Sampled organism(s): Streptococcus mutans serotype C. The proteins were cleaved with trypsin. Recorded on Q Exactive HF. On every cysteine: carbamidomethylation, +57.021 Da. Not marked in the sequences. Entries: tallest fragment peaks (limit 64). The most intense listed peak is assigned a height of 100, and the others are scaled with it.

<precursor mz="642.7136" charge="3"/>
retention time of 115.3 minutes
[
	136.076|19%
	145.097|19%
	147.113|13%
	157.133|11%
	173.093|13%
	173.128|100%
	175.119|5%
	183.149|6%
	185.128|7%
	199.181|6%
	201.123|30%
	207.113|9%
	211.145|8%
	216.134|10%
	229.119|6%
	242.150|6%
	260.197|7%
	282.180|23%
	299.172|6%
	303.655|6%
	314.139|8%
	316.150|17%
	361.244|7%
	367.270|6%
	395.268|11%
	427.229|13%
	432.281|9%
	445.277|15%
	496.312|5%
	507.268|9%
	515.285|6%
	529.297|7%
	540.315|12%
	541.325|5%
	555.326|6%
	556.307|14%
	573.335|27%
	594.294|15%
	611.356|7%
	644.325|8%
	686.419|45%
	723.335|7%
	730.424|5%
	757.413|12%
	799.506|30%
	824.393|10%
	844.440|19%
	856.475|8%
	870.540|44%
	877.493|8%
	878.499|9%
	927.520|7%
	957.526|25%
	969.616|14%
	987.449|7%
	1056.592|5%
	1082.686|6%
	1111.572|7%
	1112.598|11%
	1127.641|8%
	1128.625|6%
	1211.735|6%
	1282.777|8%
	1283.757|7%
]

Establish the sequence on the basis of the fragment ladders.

The precursor at m/z 642.7136 with charge 3+ has a neutral mass of 1925.119 Da.

Start at 19.018 (water plus a proton) and follow the y series from the C-terminus:
y1 147.113: +128.095 = K
y2 260.197: +113.084 = L/I
y4 445.277: +185.080 = maybe A + N, or G + Q; order not shown
y5 573.335: +128.058 = Q
y6 686.419: +113.084 = L/I
y7 799.506: +113.087 = L/I
y8 870.540: +71.034 = A
y9 969.616: +99.076 = V
y10 1082.686: +113.070 = L/I
y11 1211.735: +129.049 = E
y12 1282.777: +71.042 = A
The whole peptide (MH+) lies 643.35 above the last y ion, matching a gap, left open

b fragments, read from the N-terminus, starting with one proton (1.007):
b2 201.123: +200.116 = maybe L/I + S, or T + V; order not shown
b3 316.150: +115.027 = D
b 844.440: +528.290 = a gap, left open
b 957.526: +113.086 = L/I
b 1056.592: +99.066 = V

Across the two ladders, b 316.150 to the complement of y 1282.777: 328.21 = a gap, left open

From these steps alone: <gap 200.116>D<gap 328.21>AELVALLQ<gap 185.080>LK. Leu and Ile weigh the same, so both are written L.

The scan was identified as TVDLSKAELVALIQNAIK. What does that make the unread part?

The gap of 200.116 is TV, calculated 200.116.
The gap of 328.21 is LSK, calculated 328.211.
The gap of 185.080 is NA, calculated 185.080.
Peptide mass: 1925.120 Da (calculated).

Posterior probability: 99%
Explained peaks:
* 173.128 = a2
* 686.419 = y6
* 870.540 = y8
* 799.506 = y7
* 201.123 = b2
* 573.335 = y5
* 957.526 = b9
* 844.440 = b8
* 316.150 = b3
* 445.277 = y4
* 556.307 = y5-NH3
* 969.616 = y9
* 147.113 = y1
* 427.229 = internal IQNA
* 157.133 = internal AL-CO
* 216.134 = internal SK
* 1282.777 = y12
* 185.128 = internal AL
* 260.197 = y2
* 242.150 = internal IQ
* 299.172 = internal NAI
* 1082.686 = y10
* 229.119 = internal DL
* 1211.735 = y11
* 1056.592 = b10